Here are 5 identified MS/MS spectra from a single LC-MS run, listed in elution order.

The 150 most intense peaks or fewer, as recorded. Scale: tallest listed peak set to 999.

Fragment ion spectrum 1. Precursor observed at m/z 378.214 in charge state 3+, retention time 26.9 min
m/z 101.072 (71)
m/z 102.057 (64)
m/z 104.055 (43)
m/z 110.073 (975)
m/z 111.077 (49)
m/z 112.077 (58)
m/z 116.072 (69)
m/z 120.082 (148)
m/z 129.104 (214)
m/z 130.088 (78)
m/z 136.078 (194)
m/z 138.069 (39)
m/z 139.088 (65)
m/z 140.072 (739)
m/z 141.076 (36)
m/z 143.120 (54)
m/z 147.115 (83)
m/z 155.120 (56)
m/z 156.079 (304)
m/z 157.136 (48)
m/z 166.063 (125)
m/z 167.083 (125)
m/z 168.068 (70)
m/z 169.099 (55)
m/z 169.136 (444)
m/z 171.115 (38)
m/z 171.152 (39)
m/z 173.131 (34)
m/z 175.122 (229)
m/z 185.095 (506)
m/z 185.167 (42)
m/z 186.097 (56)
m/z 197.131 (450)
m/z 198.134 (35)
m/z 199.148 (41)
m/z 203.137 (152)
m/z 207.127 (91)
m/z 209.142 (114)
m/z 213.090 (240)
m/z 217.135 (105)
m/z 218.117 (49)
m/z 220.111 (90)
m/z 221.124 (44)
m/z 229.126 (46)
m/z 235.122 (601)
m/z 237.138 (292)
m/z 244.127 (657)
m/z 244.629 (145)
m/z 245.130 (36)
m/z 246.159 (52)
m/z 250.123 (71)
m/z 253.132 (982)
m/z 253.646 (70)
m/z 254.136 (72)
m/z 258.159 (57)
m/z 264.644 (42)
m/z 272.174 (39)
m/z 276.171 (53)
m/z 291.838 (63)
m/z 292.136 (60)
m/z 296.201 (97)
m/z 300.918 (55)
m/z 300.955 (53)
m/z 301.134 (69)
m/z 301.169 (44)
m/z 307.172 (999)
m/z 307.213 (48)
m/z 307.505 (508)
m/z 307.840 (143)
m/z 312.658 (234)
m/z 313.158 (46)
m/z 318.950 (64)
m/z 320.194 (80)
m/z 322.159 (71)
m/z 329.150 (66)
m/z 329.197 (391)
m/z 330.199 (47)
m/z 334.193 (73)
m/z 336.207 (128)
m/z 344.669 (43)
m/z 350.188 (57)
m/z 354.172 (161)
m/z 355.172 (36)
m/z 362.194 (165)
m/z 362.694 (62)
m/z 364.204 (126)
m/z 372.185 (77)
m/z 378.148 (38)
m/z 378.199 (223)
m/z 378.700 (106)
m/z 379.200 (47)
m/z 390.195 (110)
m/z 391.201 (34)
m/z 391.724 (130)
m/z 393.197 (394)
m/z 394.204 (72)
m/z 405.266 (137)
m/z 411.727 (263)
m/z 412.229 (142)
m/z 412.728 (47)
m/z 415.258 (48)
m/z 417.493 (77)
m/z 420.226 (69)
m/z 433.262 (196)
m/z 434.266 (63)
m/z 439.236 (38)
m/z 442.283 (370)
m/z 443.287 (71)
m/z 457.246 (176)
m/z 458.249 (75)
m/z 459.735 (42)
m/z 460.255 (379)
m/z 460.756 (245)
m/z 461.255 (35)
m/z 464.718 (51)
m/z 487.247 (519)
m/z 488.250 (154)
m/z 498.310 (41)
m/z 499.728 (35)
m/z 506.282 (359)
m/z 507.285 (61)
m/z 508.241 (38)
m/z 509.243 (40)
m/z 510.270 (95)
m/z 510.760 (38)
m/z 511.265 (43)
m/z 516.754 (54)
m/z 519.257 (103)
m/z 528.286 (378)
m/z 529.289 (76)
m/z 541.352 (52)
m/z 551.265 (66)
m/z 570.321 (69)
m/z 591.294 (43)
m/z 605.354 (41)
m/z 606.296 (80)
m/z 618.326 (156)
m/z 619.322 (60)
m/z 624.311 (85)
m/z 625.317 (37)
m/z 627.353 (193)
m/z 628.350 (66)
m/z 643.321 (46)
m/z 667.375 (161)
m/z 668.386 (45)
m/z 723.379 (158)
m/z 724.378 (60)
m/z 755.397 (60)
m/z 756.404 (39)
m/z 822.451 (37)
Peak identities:
m/z 101.072: immonium Q
m/z 102.057: immonium E
m/z 104.055: immonium M
m/z 175.122: y1
m/z 229.126: b4^2
m/z 253.646: y4^2
m/z 258.159: y2-CH4SO
m/z 264.644: b5^2
m/z 322.159: y2
m/z 329.197: y3-CH4SO
m/z 330.199: y3-CH4SO+i
m/z 393.197: y3
m/z 394.204: y3+i
m/z 439.236: b4-H2O
m/z 442.283: y4-CH4SO
m/z 443.287: y4-CH4SO+i
m/z 457.246: b4
m/z 458.249: b4+i
m/z 506.282: y4
m/z 507.285: y4+i
m/z 510.270: b5-H2O
m/z 511.265: b5-NH3
m/z 528.286: b5
m/z 529.289: b5+i
m/z 541.352: y5-CH4SO
m/z 605.354: y5
m/z 627.353: b6
Best hit: KAQEAVLAM[Oxidation]R, probability 90%

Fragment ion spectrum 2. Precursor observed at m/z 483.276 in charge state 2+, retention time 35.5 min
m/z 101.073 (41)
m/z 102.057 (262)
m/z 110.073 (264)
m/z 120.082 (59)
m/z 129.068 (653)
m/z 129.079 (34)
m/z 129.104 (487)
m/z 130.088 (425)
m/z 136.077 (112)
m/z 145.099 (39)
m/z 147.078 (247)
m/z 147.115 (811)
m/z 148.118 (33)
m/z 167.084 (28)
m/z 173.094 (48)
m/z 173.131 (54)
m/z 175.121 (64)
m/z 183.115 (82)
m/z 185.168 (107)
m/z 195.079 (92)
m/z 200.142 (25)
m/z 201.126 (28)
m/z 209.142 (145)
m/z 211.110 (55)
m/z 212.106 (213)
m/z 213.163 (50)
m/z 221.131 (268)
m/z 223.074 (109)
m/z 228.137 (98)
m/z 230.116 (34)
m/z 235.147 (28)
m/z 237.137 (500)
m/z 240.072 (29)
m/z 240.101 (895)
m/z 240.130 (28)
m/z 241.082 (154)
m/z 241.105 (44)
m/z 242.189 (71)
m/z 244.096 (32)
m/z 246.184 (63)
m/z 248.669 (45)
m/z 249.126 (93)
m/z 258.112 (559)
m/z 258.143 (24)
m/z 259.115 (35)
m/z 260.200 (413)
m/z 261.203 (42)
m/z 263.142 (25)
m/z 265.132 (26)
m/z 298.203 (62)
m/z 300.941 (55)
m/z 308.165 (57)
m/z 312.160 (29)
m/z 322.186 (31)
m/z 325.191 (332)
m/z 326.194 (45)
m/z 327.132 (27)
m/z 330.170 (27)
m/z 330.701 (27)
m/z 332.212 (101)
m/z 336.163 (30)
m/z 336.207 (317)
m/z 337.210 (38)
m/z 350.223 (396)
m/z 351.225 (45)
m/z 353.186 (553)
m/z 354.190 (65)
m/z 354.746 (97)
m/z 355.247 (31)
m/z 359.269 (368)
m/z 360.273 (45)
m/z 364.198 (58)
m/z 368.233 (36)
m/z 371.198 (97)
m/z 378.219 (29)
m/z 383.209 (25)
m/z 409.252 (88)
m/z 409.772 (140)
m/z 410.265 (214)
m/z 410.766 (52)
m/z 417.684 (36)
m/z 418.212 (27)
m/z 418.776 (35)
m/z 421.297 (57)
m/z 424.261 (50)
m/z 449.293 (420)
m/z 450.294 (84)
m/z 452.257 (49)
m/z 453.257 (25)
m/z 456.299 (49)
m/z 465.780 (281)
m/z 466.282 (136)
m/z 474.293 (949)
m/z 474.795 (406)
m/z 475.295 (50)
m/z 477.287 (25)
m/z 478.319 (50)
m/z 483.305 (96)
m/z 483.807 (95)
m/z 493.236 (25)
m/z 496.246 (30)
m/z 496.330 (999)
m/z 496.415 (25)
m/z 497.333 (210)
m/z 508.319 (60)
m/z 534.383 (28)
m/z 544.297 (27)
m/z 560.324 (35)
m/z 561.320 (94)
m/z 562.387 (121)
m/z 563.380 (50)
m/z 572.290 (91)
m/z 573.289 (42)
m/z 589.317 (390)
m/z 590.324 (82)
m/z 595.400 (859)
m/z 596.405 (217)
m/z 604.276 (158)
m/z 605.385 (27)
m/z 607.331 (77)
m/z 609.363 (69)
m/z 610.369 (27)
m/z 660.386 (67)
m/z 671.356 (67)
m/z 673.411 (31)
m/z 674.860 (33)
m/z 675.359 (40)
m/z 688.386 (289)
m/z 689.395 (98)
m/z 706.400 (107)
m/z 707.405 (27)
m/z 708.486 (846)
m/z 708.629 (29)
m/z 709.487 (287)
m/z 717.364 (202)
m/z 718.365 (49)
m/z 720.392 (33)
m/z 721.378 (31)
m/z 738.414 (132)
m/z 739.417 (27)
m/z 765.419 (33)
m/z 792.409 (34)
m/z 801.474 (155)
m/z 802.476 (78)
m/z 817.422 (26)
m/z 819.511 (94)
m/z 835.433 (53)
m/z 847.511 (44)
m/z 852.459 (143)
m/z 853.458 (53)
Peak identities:
m/z 102.057: immonium E
m/z 129.104: y1-H2O
m/z 130.088: y1-NH3
m/z 136.077: immonium Y
m/z 147.115: y1
m/z 148.118: y1+i
m/z 200.142: a2
m/z 211.110: b2-NH3
m/z 228.137: b2
m/z 246.184: y2
m/z 409.252: y3
m/z 508.319: y4
m/z 609.363: y5
m/z 610.369: y5+i
m/z 738.414: y6
m/z 739.417: y6+i
m/z 835.433: y7-NH3
m/z 852.459: y7
m/z 853.458: y7+i
Best hit: LNETVYVK, probability 90%

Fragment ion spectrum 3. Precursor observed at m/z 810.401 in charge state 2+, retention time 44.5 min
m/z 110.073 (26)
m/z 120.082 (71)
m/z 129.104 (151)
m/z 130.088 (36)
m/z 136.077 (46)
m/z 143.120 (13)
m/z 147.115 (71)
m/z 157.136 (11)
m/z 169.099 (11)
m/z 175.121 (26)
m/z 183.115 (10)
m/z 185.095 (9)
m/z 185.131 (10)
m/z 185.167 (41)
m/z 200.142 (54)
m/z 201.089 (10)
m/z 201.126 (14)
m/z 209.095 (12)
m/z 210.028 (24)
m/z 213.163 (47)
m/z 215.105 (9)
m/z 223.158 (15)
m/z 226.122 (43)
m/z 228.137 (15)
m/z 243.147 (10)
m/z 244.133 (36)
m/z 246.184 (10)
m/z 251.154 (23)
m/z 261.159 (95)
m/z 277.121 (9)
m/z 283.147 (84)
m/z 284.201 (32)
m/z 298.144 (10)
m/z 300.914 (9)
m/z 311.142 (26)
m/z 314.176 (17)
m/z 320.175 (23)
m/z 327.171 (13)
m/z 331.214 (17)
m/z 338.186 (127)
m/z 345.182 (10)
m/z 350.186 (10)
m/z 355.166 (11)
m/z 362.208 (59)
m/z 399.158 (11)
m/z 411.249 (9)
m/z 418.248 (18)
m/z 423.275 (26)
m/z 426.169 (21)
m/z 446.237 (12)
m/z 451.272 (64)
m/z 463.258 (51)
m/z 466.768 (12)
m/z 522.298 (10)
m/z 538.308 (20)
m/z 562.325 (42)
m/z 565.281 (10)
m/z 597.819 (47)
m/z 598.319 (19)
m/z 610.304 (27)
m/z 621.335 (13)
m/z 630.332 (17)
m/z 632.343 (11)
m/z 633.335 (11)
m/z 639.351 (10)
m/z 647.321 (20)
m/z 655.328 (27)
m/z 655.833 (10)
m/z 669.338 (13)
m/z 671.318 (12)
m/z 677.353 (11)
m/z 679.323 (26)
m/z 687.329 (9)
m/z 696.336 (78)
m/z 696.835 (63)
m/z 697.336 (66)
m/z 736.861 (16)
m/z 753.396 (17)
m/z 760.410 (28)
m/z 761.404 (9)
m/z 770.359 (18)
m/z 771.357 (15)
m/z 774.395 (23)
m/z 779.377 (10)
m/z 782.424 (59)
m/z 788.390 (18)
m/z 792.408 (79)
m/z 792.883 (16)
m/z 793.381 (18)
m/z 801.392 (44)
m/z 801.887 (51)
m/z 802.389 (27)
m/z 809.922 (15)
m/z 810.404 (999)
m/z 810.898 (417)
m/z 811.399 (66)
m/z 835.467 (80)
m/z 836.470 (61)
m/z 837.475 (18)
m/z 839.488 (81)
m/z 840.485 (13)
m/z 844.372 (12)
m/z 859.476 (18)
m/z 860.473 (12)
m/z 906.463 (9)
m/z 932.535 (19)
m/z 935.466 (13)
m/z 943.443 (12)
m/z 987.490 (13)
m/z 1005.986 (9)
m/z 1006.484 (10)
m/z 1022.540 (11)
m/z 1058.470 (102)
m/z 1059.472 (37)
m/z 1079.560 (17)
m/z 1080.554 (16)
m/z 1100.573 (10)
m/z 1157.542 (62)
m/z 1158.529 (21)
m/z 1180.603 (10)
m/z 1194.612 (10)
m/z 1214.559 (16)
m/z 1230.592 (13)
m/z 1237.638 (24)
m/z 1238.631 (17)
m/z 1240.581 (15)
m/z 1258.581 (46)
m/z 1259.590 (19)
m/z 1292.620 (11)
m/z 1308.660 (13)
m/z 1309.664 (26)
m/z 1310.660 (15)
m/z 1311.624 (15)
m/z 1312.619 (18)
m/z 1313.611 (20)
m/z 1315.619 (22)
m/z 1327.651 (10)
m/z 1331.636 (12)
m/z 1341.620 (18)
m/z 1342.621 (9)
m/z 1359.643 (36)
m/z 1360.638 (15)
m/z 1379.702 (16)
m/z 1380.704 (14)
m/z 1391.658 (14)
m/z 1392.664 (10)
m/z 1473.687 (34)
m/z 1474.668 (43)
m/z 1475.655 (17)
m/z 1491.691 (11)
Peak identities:
m/z 120.082: immonium F
m/z 129.104: y1-H2O
m/z 130.088: y1-NH3
m/z 136.077: immonium Y
m/z 147.115: y1
m/z 243.147: y2-H2O
m/z 244.133: y2-NH3
m/z 261.159: y2
m/z 283.147: a2
m/z 311.142: b2
m/z 314.176: int. VDV
m/z 345.182: y3-NH3
m/z 362.208: y3
m/z 426.169: b3
m/z 446.237: y4-NH3
m/z 463.258: y4
m/z 466.768: y8^2
m/z 562.325: y5
m/z 597.819: y10^2
m/z 598.319: y10^2+i
m/z 655.328: y11^2
m/z 655.833: y11^2+i
m/z 671.318: b11-H2O^2
m/z 677.353: y6
m/z 736.861: y12^2
m/z 801.392: prec-H2O^2
m/z 801.887: prec-NH3^2
m/z 802.389: prec-NH3^2+i
m/z 810.404: prec^2
m/z 810.898: prec^2+i
m/z 811.399: prec^2+2i
m/z 844.372: b6
m/z 932.535: y8
m/z 943.443: b7
m/z 1058.470: b8
m/z 1059.472: b8+i
m/z 1157.542: b9
m/z 1194.612: y10
m/z 1230.592: a10
m/z 1240.581: b10-H2O
m/z 1258.581: b10
m/z 1259.590: b10+i
m/z 1292.620: y11-NH3
m/z 1309.664: y11
m/z 1310.660: y11+i
m/z 1331.636: a11
m/z 1341.620: b11-H2O
m/z 1342.621: b11-H2O+i
m/z 1359.643: b11
m/z 1360.638: b11+i
m/z 1473.687: b12
Best hit: FYDFDRVDVTTNK, probability 99%

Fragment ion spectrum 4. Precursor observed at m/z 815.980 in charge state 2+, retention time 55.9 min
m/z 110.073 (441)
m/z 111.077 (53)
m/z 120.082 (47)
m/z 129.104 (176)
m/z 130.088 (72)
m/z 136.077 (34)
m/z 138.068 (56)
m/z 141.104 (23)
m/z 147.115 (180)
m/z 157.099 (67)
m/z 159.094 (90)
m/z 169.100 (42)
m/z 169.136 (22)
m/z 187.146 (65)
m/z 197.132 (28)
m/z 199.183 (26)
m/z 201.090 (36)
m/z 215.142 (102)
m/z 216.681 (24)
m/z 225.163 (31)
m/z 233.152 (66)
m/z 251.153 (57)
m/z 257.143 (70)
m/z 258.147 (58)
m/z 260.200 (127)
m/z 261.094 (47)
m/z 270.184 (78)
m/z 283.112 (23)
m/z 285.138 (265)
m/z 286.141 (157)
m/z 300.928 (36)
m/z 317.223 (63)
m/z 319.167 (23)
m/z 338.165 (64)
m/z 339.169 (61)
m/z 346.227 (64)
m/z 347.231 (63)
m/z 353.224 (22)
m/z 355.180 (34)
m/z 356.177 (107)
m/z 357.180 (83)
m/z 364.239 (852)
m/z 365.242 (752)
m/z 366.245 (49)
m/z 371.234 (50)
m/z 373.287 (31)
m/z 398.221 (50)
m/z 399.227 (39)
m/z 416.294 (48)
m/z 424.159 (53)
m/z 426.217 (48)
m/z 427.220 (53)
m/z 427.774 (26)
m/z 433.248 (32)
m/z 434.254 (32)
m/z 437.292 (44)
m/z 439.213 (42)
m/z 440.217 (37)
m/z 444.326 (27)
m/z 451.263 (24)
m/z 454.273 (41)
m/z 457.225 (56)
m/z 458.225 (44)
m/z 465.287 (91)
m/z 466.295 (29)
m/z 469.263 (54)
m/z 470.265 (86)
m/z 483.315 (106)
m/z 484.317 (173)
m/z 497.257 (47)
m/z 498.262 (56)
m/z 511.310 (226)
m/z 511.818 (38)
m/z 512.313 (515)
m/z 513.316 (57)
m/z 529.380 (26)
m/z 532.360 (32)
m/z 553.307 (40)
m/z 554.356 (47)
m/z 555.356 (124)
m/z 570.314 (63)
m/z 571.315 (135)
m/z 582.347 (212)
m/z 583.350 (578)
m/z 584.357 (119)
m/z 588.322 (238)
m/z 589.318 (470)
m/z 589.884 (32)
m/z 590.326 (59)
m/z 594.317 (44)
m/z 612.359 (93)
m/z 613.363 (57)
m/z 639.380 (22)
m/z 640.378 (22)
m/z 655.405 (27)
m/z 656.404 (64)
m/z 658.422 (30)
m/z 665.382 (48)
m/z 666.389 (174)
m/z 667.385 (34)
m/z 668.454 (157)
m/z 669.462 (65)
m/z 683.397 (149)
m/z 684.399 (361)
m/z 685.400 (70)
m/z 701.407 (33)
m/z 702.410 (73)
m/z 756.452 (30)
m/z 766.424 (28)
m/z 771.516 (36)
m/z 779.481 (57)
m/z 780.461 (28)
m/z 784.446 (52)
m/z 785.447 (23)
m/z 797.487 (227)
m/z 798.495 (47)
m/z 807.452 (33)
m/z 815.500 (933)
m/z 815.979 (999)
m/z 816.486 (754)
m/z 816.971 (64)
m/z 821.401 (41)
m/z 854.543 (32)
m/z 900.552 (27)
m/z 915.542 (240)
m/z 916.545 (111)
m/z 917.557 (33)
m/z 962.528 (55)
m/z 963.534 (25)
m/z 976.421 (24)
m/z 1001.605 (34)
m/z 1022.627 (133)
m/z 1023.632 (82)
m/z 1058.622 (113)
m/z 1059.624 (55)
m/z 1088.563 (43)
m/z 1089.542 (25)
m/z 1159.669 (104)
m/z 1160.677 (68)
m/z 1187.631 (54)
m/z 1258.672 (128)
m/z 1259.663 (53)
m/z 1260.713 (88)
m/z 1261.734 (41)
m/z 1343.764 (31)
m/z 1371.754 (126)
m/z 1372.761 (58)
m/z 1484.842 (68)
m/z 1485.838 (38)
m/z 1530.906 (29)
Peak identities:
m/z 129.104: y1-H2O
m/z 130.088: y1-NH3
m/z 147.115: y1
m/z 197.132: a2
m/z 260.200: y2
m/z 373.287: y3
m/z 444.326: y4
m/z 532.360: y10^2
m/z 594.317: b11^2
m/z 815.979: prec^2
m/z 816.486: prec^2+i
m/z 821.401: b7
m/z 1088.563: b10
m/z 1187.631: b11
m/z 1258.672: b12
m/z 1343.764: a13
m/z 1371.754: b13
m/z 1372.761: b13+i
m/z 1484.842: b14
m/z 1485.838: b14+i
Best hit: [Gln->pyro-Glu]-QINDNPRPGLVALLK, probability 90%

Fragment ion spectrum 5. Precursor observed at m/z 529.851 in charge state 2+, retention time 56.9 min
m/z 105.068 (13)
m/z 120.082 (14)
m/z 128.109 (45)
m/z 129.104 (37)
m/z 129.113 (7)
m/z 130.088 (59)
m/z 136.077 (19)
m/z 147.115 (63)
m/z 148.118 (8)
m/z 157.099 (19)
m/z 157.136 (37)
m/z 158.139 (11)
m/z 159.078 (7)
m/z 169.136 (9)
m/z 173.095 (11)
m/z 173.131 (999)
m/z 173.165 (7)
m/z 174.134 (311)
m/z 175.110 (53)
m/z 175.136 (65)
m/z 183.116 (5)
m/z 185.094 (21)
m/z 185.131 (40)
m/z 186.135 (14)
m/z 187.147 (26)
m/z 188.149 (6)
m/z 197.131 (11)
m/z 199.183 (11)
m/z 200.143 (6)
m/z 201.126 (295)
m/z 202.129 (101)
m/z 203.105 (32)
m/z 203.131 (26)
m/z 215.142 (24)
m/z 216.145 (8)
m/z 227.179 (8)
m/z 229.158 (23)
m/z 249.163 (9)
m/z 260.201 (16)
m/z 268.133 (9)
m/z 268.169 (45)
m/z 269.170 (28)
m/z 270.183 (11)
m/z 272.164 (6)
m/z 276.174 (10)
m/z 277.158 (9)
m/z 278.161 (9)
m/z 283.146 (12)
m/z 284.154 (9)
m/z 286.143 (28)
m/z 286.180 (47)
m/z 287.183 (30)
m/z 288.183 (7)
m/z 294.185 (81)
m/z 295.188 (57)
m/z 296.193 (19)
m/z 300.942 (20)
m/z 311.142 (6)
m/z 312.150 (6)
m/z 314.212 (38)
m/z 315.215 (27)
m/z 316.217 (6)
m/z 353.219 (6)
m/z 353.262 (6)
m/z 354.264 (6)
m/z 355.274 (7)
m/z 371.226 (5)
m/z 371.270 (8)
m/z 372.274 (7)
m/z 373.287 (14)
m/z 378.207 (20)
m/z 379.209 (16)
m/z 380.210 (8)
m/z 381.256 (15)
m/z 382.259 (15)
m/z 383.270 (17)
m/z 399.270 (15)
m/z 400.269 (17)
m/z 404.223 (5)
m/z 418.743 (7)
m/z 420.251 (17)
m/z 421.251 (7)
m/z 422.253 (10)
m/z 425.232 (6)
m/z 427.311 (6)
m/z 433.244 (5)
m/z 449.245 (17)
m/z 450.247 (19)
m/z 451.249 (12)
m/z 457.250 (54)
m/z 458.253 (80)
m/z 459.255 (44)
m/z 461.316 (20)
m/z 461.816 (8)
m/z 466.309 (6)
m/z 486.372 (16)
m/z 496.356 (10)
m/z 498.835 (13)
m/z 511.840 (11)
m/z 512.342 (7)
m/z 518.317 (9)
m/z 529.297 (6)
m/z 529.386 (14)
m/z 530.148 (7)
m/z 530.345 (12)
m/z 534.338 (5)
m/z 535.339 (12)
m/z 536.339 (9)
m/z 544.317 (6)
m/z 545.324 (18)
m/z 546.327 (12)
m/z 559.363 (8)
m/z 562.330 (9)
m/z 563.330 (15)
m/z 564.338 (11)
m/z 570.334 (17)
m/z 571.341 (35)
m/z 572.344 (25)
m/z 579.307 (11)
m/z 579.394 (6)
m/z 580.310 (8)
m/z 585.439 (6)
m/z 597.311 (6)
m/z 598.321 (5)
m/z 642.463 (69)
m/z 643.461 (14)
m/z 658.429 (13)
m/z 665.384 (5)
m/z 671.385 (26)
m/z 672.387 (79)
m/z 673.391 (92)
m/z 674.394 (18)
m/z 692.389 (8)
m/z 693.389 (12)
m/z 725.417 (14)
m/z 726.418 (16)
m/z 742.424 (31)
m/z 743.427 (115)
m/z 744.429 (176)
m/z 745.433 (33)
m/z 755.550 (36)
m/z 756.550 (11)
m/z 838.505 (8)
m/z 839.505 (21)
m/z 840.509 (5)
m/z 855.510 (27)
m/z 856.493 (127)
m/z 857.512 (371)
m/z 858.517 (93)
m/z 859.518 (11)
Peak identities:
m/z 129.104: y1-H2O
m/z 130.088: y1-NH3
m/z 147.115: y1
m/z 148.118: y1+i
m/z 175.110: a2
m/z 185.094: b2-H2O
m/z 203.105: b2
m/z 260.201: y2
m/z 286.143: b3-H2O
m/z 355.274: y3-H2O
m/z 373.287: y3
m/z 486.372: y4
m/z 585.439: y5
m/z 642.463: y6
m/z 643.461: y6+i
m/z 755.550: y7
m/z 756.550: y7+i
Best hit: TTTLGVLLLK, probability 90%
Another precursor seems to contribute: SILATLYFK, charge 2, m/z 528.32; its peaks: b2 201.126, y2 294.185, b3 314.212, y3 457.250, y4 570.334, y5 671.385, y6 742.424, y7 855.510

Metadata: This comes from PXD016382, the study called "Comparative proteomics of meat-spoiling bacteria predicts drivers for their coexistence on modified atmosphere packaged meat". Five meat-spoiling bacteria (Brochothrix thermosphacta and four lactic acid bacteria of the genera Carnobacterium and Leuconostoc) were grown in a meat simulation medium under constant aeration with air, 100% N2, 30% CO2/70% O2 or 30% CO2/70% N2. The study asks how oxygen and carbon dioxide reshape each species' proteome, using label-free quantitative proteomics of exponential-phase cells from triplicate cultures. Conditions of this sample: material: bacterial cells; medium: meat simulation medium; time: exponential growth phase. Proteolysis was carried out with trypsin. The fragmentation method was HCD, and the measurements were made on Q Exactive HF-X.